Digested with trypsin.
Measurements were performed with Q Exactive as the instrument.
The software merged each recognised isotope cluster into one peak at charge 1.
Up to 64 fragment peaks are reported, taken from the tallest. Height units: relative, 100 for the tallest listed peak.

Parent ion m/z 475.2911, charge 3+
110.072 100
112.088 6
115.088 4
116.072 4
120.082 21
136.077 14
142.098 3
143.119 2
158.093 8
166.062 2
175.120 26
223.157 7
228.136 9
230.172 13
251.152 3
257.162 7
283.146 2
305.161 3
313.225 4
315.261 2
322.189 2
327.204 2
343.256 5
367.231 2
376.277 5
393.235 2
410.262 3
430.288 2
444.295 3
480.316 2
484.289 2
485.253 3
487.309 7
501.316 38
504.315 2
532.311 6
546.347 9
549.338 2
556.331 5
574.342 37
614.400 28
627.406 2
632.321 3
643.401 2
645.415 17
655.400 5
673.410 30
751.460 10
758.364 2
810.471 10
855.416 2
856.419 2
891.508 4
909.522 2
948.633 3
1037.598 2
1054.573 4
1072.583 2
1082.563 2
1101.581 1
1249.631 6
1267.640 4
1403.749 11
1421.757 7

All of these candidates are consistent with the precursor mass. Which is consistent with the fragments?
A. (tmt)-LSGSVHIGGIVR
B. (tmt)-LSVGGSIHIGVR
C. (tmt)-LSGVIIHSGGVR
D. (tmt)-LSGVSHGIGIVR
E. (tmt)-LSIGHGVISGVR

A.

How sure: 99%
Assignments:
immonium H 110.072
y(5) 501.316
b(4) 574.342
b(5) 673.410
y(6) 614.400
y(1) 175.120
a(5) 645.415
intact tag 230.172
b(6) 810.471
y(7) 751.460
a(4) 546.347
internal IGG 228.136
y(1)-NH3 158.093
y(2)-NH3 257.162
internal HI-CO 223.157
b(3) 487.309
y(11)-H2O(2+) 532.311
immonium R-NH3 112.088
b(4)-H2O 556.331
b(1) 343.256
b(5)-H2O 655.400
internal HI 251.152
y(4) 444.295
b(2) 430.288
internal GGIV 327.204
b(9) 1037.598
a(1) 315.261
y(5)-NH3 484.289